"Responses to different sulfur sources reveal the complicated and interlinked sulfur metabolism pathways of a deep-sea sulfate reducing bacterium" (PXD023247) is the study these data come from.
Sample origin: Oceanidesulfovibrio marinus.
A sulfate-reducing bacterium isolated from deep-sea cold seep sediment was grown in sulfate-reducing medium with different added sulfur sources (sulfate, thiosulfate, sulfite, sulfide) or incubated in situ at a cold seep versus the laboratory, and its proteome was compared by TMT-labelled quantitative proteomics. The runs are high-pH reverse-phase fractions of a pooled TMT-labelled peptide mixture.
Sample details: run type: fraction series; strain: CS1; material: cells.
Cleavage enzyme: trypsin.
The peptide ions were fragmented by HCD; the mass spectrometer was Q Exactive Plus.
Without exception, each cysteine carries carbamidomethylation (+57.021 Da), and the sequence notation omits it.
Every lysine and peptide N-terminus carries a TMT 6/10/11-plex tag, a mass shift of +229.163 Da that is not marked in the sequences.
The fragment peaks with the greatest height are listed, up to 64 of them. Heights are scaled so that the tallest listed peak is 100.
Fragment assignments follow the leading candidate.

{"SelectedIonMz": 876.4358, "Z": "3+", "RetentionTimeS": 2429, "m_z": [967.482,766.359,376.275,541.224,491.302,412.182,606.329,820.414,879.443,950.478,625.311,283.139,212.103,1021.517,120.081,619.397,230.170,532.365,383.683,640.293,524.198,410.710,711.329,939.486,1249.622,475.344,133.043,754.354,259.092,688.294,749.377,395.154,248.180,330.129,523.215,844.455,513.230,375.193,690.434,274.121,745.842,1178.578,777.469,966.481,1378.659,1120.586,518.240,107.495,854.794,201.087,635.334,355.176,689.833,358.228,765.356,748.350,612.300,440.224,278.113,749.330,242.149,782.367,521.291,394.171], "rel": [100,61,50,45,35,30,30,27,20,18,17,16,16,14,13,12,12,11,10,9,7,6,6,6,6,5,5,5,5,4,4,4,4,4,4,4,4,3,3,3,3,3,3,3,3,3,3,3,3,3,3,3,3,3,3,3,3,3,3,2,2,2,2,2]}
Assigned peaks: 376.275 y1 | 491.302 y2 | 606.329 y3 | 766.359 y4 | 383.683 y4^2 | 879.443 y5 | 440.224 y5^2 | 950.478 y6 | 1021.517 y7 | 1120.586 y8 | 689.833 y10^2 | 358.228 b1 | 521.291 b2 | 635.334 b3 | 749.377 b4 | 820.414 b5 | 967.482 b6 | 1178.578 b8 | 1249.622 b9 | 1378.659 b10 | 748.350 y4-H2O | 749.330 y4-NH3 | 939.486 a6 | 201.087 internal-AE | 212.103 internal-PN | 242.149 internal-VAA | 259.092 internal-EE | 274.121 internal-IC | 278.113 internal-YN | 283.139 internal-PNA | 330.129 internal-AEE | 412.182 internal-PNAE | 541.224 internal-PNAEE | 640.293 internal-PNAEEV | 120.081 imm(F) | 133.043 imm(C(cam)) | 230.170 whole tag
First choice: QYNNAFPNAEEVAAICN[Deamidated]DK (confident, 99%)
PTMs: deamidation on N17; Elemental formula: C108[13C]8H177N27[15N]2O38S; Calculated mass: 2626.2739 Da; Error: +4.4 ppm; Intensity explained: 81%; Bond coverage: 17 of 18; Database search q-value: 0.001; From protein: NYN domain-containing protein (DQK91_09150, A0A6P1ZKG8); Neutral mass: 2626.286 Da; Stretches of unproven order: P7-N8